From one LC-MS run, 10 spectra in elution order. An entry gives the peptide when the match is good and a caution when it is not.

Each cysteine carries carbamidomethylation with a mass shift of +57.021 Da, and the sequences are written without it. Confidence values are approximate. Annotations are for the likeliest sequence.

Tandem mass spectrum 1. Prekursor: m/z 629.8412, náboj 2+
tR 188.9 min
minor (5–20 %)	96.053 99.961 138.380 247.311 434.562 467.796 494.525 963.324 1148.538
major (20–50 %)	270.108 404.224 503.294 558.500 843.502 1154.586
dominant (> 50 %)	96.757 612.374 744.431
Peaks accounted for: [(744.431, "y6"), (843.502, "y7"), (270.108, "b3-18"), (503.294, "y4"), (404.224, "y3")]
Rank 1: (+42.01)-ASSQVQIVQTR
Match confidence: highly likely
Monoisotopic mass: 1257.6677 Da; Precursor mass error: +0.1 ppm; Matched intensity: 37%; Order not fixed by the main ion series: A1-Q4, Q6-I7, Q9-R11

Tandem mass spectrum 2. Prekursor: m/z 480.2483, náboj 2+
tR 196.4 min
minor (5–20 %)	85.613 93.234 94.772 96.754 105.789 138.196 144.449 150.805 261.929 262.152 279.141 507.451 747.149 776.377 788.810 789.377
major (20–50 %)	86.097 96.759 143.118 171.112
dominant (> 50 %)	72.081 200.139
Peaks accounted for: [(72.081, "immonium V"), (200.139, "a3"), (143.118, "a2"), (171.112, "b2"), (86.097, "immonium L/I"), (262.152, "y2"), (789.377, "y8")]
Rank 1: VAGGGLQDSR
Match confidence: about even

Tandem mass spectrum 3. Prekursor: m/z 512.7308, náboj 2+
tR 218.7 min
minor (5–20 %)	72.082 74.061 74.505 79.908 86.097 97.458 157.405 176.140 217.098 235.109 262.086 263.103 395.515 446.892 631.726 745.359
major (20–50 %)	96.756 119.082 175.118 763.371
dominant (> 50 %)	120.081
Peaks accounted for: [(175.118, "y1"), (763.371, "y6"), (74.061, "a1"), (86.097, "immonium L/I"), (745.359, "y6-18"), (72.082, "immonium V"), (262.086, "b2")]
Rank 1: TCSEIVCR
Match confidence: highly likely
Monoisotopic mass: 1023.4478 Da; Precursor mass error: -0.7 ppm; Matched intensity: 29%; Order not fixed by the main ion series: T1-C2, S3-C7

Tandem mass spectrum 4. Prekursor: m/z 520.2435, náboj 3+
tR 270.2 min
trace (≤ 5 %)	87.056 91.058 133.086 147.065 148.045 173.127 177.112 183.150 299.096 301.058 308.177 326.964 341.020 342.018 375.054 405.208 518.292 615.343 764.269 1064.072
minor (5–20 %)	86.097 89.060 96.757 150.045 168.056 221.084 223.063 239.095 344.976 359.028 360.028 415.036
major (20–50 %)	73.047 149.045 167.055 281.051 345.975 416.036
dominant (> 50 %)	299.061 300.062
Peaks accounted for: [(86.097, "immonium L/I"), (183.150, "a2"), (615.343, "y5"), (405.208, "y3"), (308.177, "y5^2+"), (518.292, "y4"), (87.056, "immonium N")]
Rank 1: LPECTNDNPIETR
Match confidence: highly likely
Monoisotopic mass: 1557.7093 Da; Precursor mass error: -0.4 ppm; Matched intensity: 5%; Order not fixed by the main ion series: L1-N8, E11-R13

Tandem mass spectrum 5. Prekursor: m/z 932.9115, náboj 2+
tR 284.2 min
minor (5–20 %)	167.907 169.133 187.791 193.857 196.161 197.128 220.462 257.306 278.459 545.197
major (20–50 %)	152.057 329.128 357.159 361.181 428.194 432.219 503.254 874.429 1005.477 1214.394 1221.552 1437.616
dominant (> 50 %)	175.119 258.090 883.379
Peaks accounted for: [(883.379, "y17^2+"), (175.119, "y1"), (258.090, "int(PC)"), (1005.477, "y10"), (503.254, "y5"), (1221.552, "y12"), (428.194, "b4"), (1437.616, "y14"), (432.219, "y4"), (361.181, "y3"), (357.159, "b3"), (874.429, "y9"), (329.128, "int(PCA)"), (169.133, "a2"), (545.197, "int(PCATD)"), (197.128, "b2")]
Rank 1: VPCATDSEMNSAVAAADR
Match confidence: almost certain
Monoisotopic mass: 1863.8091 Da; Precursor mass error: -0.4 ppm; Matched intensity: 79%; Order not fixed by the main ion series: T5-D6, S7-E8, N10-V13, A16-D17

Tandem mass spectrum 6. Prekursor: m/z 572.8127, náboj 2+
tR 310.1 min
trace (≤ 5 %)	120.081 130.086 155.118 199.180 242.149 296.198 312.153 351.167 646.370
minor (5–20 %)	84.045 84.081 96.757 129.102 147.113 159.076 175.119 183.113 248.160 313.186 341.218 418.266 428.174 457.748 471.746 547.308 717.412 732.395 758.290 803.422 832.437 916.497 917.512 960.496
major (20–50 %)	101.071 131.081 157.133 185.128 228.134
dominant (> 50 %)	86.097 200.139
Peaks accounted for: [(86.097, "immonium L/I"), (157.133, "a2"), (101.071, "immonium Q"), (185.128, "b2"), (129.102, "y1-18"), (832.437, "y8"), (147.113, "y1"), (84.045, "immonium E-18"), (471.746, "y9-18^2+"), (84.081, "immonium K-17"), (547.308, "y5"), (248.160, "y2"), (960.496, "y9"), (313.186, "b3"), (418.266, "y4"), (717.412, "y7"), (646.370, "y6"), (242.149, "int(LQ)"), (130.086, "y1-17")]
Rank 1: ALQDAVEGLTK
Match confidence: almost certain
Monoisotopic mass: 1143.6136 Da; Precursor mass error: -2.4 ppm; Matched intensity: 56%; Order not fixed by the main ion series: A1-L2, G8-L9

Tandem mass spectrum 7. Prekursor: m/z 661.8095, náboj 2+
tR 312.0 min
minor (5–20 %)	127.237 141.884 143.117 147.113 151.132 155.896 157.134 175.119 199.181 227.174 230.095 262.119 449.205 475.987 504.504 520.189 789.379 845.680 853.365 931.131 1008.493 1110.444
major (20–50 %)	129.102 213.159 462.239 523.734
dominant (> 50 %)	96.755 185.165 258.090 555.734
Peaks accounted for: [(185.165, "a2"), (555.734, "y9^2+"), (523.734, "y9-64^2+"), (462.239, "y4"), (213.159, "b2"), (129.102, "y1-18"), (520.189, "int(PCFD)"), (147.113, "y1"), (853.365, "y7"), (1110.444, "y9"), (789.379, "y7-64")]
Rank 1: VLPCFDEPAM(+15.99)K
Match confidence: highly likely
Monoisotopic mass: 1321.6046 Da; Precursor mass error: -0.2 ppm; Matched intensity: 53%; Order not fixed by the main ion series: V1-L2, P3-C4, F5-E7, P8-M10

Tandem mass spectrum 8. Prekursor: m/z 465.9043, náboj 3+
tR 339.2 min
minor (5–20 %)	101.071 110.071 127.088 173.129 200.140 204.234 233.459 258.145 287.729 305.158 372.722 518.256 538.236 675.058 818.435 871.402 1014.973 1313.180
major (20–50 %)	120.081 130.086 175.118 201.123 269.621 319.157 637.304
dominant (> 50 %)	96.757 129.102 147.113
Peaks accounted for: [(129.102, "y1-18"), (147.113, "y1"), (269.621, "b4^2+"), (130.086, "y1-17"), (319.157, "b5^2+"), (637.304, "b5"), (110.071, "immonium H"), (538.236, "b4"), (258.145, "y2-17"), (101.071, "immonium Q"), (518.256, "y4")]
Rank 1: HRDEVLQNEQK
Match confidence: highly likely
Monoisotopic mass: 1394.6902 Da; Precursor mass error: +0.6 ppm; Matched intensity: 56%; Order not fixed by the main ion series: H1-E4, L6-Q7, N8-Q10

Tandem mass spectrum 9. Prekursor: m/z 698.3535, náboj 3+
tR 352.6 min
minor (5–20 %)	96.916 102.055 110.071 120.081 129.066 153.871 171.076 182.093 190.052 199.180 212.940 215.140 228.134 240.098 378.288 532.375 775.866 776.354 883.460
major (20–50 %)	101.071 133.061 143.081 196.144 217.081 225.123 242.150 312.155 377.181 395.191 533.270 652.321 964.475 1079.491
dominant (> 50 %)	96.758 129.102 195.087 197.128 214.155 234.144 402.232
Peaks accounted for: [(214.155, "a2"), (129.102, "y1-18"), (402.232, "y4"), (234.144, "y2"), (101.071, "a1"), (1079.491, "y10"), (242.150, "b2"), (312.155, "b3-17"), (225.123, "b2-17"), (533.270, "y5"), (964.475, "y9"), (775.866, "y14^2+"), (102.055, "immonium E")]
Rank 1: QLSTLTEQLDSSEKMPASK
Match confidence: highly likely
Monoisotopic mass: 2092.0358 Da; Precursor mass error: +1.4 ppm; Matched intensity: 45%; Order not fixed by the main ion series: Q1-L2, S3-L5, T6-L9, S11-K14, P16-A17, S18-K19

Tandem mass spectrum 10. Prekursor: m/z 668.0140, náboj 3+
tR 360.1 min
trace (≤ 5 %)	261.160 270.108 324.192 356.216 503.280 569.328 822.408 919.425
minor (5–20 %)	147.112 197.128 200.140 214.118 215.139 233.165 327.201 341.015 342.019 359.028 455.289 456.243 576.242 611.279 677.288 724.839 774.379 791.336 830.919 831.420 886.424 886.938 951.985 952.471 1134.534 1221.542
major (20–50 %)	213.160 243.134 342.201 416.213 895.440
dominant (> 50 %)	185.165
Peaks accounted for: [(185.165, "a2"), (213.160, "b2"), (416.213, "y4"), (895.440, "y16^2+"), (243.134, "int(LE)"), (342.201, "b3"), (1221.542, "y11"), (215.139, "int(LE-28)"), (774.379, "y14^2+"), (831.420, "y15^2+ iso1"), (830.919, "y15^2+"), (724.839, "y13^2+"), (611.279, "y11^2+"), (214.118, "int(VN)"), (791.336, "y7"), (147.112, "y1"), (951.985, "y17^2+"), (456.243, "int(ELVN)"), (327.201, "int(LVN)"), (677.288, "y6"), (576.242, "y5"), (886.938, "y16-17^2+"), (1134.534, "y10"), (886.424, "y16-18^2+"), (455.289, "b4"), (356.216, "int(LEL)"), (324.192, "b3-18"), (270.108, "int(PGD)"), (822.408, "y15-17^2+"), (919.425, "y8")]
Rank 1: VLELVNISTNKNTCPGDK
Match confidence: almost certain
Monoisotopic mass: 2001.0201 Da; Precursor mass error: +0.0 ppm; Matched intensity: 88%; Order not fixed by the main ion series: N6-I7, T9-N10, P15-D17

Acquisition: Sample source (organism): Trichoplax sp. H2. Sample conditions: material: whole animals. The sample was digested using trypsin. Mass spectrometer: Q Exactive. Fragmentation method: HCD.